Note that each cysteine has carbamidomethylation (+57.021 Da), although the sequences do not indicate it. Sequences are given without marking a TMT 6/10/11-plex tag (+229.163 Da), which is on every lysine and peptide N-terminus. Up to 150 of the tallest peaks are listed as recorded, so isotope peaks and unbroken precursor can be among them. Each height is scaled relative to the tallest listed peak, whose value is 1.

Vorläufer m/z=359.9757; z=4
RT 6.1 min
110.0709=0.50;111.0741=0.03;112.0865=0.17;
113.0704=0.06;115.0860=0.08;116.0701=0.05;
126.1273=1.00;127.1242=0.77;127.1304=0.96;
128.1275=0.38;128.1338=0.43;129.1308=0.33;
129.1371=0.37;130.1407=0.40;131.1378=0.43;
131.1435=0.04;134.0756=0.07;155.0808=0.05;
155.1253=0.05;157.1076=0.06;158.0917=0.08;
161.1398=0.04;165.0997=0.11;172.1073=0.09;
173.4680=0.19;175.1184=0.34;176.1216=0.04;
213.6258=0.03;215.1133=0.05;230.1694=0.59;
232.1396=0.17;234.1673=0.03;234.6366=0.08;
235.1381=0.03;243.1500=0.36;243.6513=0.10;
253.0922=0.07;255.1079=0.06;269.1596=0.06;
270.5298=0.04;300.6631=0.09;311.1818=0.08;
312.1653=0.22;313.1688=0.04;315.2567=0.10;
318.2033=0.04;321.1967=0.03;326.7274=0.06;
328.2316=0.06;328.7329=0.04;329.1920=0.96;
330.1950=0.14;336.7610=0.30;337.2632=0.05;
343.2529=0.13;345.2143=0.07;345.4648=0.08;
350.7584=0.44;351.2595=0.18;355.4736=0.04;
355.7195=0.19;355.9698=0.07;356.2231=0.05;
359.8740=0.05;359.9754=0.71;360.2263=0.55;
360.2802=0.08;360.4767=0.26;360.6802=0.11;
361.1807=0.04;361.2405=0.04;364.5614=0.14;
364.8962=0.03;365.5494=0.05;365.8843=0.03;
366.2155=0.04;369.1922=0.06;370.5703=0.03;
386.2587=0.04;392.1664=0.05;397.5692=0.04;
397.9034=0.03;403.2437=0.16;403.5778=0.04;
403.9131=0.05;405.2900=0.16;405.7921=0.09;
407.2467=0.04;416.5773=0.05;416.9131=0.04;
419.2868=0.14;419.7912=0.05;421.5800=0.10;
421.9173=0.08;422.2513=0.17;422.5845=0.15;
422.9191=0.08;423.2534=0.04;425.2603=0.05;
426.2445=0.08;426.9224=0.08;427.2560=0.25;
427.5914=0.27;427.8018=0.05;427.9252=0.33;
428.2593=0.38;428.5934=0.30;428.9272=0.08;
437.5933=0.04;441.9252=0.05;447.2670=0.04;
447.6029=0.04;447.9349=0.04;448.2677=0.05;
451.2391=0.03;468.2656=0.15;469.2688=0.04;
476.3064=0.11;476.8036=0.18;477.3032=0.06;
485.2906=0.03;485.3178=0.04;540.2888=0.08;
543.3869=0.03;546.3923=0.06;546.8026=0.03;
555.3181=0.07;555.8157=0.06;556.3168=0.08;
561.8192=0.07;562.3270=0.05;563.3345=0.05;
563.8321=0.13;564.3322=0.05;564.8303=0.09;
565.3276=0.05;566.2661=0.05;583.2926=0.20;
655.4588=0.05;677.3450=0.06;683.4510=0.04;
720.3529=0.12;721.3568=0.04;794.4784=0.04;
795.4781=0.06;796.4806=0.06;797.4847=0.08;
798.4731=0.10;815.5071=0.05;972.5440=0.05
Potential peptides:
  LKHDRPGR [confident]
PTMs: only the fixed ones | Monoisotopic mass: 1435.8778 Da | Precursor error: -2.8 ppm | Intensity explained: 65% | Bonds covered: 7 of 7 | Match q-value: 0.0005 | Order taken from the database: none
Identified fragments: {"110.0709": "H immonium", "111.0741": "H immonium 13C", "112.0865": "R-NH3 immonium", "126.1273": "reporter ion", "127.1242": "reporter ion", "127.1304": "reporter ion", "128.1275": "reporter ion", "128.1338": "reporter ion", "129.1308": "reporter ion", "129.1371": "reporter ion", "130.1407": "reporter ion", "131.1378": "reporter ion", "131.1435": "reporter ion", "155.0808": "internal PG", "157.1076": "y1-H2O", "158.0917": "y1-NH3", "165.0997": "y3++", "175.1184": "y1", "176.1216": "y1 13C", "215.1133": "y2-NH3", "230.1694": "intact tag", "232.1396": "y2", "234.6366": "y4-NH3++", "235.1381": "y4-NH3++ 13C", "243.1500": "y4++", "243.6513": "y4++ 13C", "253.0922": "internal HD", "300.6631": "y5++", "311.1818": "y3-H2O", "312.1653": "y3-NH3", "313.1688": "y3-NH3 13C", "315.2567": "a1", "318.2033": "b4+++", "329.1920": "y3", "330.1950": "y3 13C", "343.2529": "b1", "350.7584": "b2++", "351.2595": "b2++ 13C", "355.4736": "precursor-H2O++++", "355.7195": "precursor-NH3++++", "355.9698": "precursor-NH3++++ 13C", "356.2231": "precursor-NH3++++ 13C2", "359.9754": "precursor++++", "360.2263": "precursor++++ 13C", "360.4767": "precursor++++ 13C2", "365.5494": "y7+++", "365.8843": "y7+++ 13C", "366.2155": "y7+++ 13C2", "369.1922": "y6++", "419.2868": "b3++", "419.7912": "b3++ 13C", "468.2656": "y4-NH3", "469.2688": "y4-NH3 13C", "476.8036": "b4++", "477.3032": "b4++ 13C", "485.2906": "y4", "583.2926": "y5-NH3", "720.3529": "y6-NH3", "721.3568": "y6-NH3 13C"}

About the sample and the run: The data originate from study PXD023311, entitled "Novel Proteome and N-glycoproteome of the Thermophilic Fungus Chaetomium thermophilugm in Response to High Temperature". The origin of the sample is Thermochaetoides thermophila. Cleavage enzyme: trypsin. For these measurements the instrument was Q Exactive Plus and fragmentation was done by HCD.